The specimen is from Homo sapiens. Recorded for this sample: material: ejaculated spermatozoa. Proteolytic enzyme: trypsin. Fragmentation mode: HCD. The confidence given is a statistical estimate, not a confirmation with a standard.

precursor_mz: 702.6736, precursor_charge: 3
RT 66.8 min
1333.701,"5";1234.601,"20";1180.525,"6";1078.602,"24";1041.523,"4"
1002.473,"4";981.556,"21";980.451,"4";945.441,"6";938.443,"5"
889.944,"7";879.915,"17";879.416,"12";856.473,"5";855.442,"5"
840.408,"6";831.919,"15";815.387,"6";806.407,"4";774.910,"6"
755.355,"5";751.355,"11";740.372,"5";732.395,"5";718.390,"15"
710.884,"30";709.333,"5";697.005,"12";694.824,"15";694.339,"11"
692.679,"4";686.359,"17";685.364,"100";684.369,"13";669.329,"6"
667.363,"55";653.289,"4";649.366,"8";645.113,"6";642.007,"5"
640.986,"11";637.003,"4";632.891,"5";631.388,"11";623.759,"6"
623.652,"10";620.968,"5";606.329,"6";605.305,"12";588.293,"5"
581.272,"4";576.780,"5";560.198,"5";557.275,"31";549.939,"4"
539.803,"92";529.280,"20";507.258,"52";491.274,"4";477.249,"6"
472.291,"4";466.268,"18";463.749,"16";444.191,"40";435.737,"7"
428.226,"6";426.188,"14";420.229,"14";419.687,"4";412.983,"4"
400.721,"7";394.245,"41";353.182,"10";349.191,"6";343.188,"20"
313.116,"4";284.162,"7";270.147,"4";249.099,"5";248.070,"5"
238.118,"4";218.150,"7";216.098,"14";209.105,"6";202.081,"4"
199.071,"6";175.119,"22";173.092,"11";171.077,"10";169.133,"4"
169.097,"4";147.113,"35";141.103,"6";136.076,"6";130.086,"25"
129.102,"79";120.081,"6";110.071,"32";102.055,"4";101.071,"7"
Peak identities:
y1	147.11
y2	218.15
y3	349.19
y4	477.25
y5	605.31
y6	718.39
y7	855.44
y7²⁺	428.23
y8²⁺	463.75
y9	1041.52
y14²⁺	831.92
b5	581.27
b6	709.33
b7²⁺	419.69
b10	1180.53
b12²⁺	694.82
b13²⁺	751.36
b14²⁺	815.39
b15²⁺	879.42
b17²⁺	980.45
y1-H2O	129.10
y1-NH3	130.09
y10-NH3²⁺	576.78
precursor-NH3³⁺	697.01
Q immonium	101.07
E immonium	102.06
H immonium	110.07
b15²⁺ isotope	879.92
Top hit: ADKEHQEVQDAHIQQMAK - 99%
Modifications: none
Molecular formula: C87H140N28O31S
Theoretical neutral mass: 2104.9960 Da
Share of listed intensity explained: 28%
Bond coverage: 13 of 17
Taxon: Homo sapiens
Neutral mass: 2104.999 Da
Order not shown by the fragments: A1-E4, V8-Q9